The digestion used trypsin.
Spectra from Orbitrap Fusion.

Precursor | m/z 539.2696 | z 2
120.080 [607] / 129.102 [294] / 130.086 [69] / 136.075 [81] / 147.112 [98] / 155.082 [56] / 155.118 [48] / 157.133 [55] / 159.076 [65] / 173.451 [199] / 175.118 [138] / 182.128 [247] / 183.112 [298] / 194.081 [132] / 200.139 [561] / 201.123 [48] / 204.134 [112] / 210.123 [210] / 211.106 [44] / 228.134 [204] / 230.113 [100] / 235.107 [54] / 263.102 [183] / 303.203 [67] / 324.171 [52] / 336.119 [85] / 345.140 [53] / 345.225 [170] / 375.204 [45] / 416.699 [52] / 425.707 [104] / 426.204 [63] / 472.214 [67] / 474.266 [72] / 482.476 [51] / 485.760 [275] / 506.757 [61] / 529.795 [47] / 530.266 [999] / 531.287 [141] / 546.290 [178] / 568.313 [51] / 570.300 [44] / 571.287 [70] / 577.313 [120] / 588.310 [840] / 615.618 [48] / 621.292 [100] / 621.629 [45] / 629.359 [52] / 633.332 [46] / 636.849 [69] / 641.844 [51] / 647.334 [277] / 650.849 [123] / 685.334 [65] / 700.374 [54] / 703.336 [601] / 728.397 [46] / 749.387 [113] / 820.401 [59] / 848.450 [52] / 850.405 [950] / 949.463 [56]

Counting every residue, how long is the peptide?
10 residues long.

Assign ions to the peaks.
y1 +R: 175.12
y3 +GL: 345.23
y4 +E: 474.27
y5 +G: 531.29
y6 +G: 588.31
y7 +D: 703.34
y8 +F: 850.41
y8++: 425.71
b2 +QV: 228.13
b3 +F: 375.20
y6-H2O: 570.30
y6-NH3: 571.29
y8-H2O++: 416.70
b2-H2O: 210.12
b2-NH3: 211.11
b4-H2O: 472.21
a2: 200.14
p-H2O++: 530.27
int(FD-CO): 235.11
int(FD): 263.10
imm. F: 120.08

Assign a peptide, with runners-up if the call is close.
QVFDGGEGLR
How sure: 99%

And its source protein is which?
Acetolactate synthase-1/2/3 large subunit (ABID13_002312, A0AA41FDF1, Enterocloster citroniae), residues 392 to 401.

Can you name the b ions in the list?
b2 and b3.

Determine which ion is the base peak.
At m/z 530.266: p-H2O++, corresponding to the whole peptide after loss of water.

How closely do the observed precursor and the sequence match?
Calculated m/z: 539.2698; error: -0.4 ppm.